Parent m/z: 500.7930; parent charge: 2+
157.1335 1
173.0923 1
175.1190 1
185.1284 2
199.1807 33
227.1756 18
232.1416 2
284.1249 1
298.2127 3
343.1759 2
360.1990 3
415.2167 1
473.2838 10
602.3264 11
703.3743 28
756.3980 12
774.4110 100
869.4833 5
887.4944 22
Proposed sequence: ILATELQGR
Assignment confidence: firm
PTMs: none
Calculated monoisotopic mass: 999.5713 Da
Matched intensity: 100%
Bonds covered: 8 of 8
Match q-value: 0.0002
Order not fixed by the main ion series: none
Explained peaks: internal LA-CO (157.1335) | internal AT (173.0923) | y1 (175.1190) | internal LA (185.1284) | a2 (199.1807) | b2 (227.1756) | y2 (232.1416) | b3 (298.2127) | y3-NH3 (343.1759) | y3 (360.1990) | internal LATE (415.2167) | y4 (473.2838) | y5 (602.3264) | y6 (703.3743) | y7-H2O (756.3980) | y7 (774.4110) | y8-H2O (869.4833) | y8 (887.4944)

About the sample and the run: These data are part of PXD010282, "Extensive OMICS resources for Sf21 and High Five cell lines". The study's record names Spodoptera frugiperda and Trichoplusia ni. The proteins had been digested by trypsin. Fragments with a clear isotope pattern were recalculated as singly charged ions.